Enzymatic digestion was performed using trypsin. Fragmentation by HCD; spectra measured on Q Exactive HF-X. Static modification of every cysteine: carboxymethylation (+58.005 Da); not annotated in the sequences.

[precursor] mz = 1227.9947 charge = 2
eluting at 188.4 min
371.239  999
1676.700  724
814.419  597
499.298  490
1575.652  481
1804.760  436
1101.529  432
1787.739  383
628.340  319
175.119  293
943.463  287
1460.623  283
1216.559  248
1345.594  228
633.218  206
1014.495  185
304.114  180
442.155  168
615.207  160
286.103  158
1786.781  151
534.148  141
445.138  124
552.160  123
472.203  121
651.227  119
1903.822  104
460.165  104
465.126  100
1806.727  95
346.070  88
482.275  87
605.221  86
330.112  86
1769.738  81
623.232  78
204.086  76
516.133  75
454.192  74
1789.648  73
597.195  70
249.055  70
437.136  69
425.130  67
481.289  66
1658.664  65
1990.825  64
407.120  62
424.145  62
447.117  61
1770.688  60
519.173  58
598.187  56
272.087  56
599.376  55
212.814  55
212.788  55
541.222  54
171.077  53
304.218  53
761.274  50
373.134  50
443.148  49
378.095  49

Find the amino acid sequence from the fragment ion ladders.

With m/z 1227.9947 and charge 2+, the precursor has a neutral mass of 2453.975 Da.

y ions: C-terminus first, starting mass water plus a proton (19.018):
y1 175.119: +156.101 = R
y3 371.239: +196.120 = a gap that could be P + V
y4 499.298: +128.059 = Q
y5 628.340: +129.042 = E
y6 814.419: +186.079 = W
y7 943.463: +129.044 = E
y8 1014.495: +71.032 = A
y9 1101.529: +87.034 = S
y10 1216.559: +115.030 = D
y11 1345.594: +129.035 = E
y12 1460.623: +115.029 = D
y13 1575.652: +115.029 = D
y14 1676.700: +101.048 = T
y15 1804.760: +128.060 = Q
y16 1903.822: +99.062 = V
From the last y ion to the whole peptide (MH+): 551.16 = an open gap

b ions read from the N-terminal end; the starting point is a proton (1.007):
b ion 304.114: +303.107 = an open gap
b ion 465.126: +161.012 = C(+58.01)
b ion 552.160: +87.034 = S
b ion 651.227: +99.067 = V

Partial sequence: (303.107 Da)CSVQTDDEDSAEWEQ(196.120 Da)R.

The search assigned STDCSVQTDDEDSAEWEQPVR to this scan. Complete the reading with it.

303.107: STD, 303.107 by calculation
196.120: PV, 196.121 by calculation
Total: 2453.977 Da calculated, 2453.975 Da from the precursor.

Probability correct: 99%
Peak annotations: [(175.119, "y1"), (371.239, "y3"), (499.298, "y4"), (628.340, "y5"), (814.419, "y6"), (943.463, "y7"), (1014.495, "y8"), (1101.529, "y9"), (1216.559, "y10"), (1345.594, "y11"), (1460.623, "y12"), (1575.652, "y13"), (1676.700, "y14"), (1804.760, "y15"), (1903.822, "y16"), (304.114, "b3"), (465.126, "b4"), (552.160, "b5"), (651.227, "b6"), (481.289, "y4-H2O"), (482.275, "y4-NH3"), (1787.739, "y15-NH3"), (171.077, "b2-H2O"), (286.103, "b3-H2O"), (447.117, "b4-H2O"), (534.148, "b5-H2O"), (633.218, "b6-H2O"), (761.274, "b7-H2O"), (437.136, "a4"), (623.232, "a6"), (249.055, "internal-CS"), (378.095, "internal-TDC"), (460.165, "internal-QTDD")]